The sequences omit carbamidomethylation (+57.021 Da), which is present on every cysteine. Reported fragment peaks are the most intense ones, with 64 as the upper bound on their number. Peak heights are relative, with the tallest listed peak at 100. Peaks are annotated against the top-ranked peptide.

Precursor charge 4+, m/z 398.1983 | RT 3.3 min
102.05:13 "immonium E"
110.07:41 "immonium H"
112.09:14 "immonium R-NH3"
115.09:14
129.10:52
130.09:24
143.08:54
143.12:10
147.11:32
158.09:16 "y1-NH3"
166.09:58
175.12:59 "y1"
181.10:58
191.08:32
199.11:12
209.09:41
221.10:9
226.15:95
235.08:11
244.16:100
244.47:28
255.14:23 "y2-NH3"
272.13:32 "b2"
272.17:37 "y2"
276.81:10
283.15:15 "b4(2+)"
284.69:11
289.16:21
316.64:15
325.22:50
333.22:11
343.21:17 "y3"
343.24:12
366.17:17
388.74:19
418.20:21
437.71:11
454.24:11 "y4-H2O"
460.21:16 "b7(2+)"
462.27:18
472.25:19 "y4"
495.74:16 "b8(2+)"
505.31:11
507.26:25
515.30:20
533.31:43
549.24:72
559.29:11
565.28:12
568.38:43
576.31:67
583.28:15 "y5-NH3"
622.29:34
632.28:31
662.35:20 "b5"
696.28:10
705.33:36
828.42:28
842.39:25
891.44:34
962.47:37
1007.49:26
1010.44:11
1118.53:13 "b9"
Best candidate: RDHRPPCAQEAPR
Estimated probability: 0.99
Modified residues: only the fixed ones; Theoretical neutral mass: 1588.7641 Da; Mass error: +0.0 ppm; Bond coverage: 9 of 12; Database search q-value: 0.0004; Stretches of unproven order: R1-D2, H3-R4, P6-C7

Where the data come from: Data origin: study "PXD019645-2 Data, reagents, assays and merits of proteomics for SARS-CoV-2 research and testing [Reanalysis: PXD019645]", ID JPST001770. The digestion used trypsin. Analysis was carried out on Orbitrap Fusion Lumos.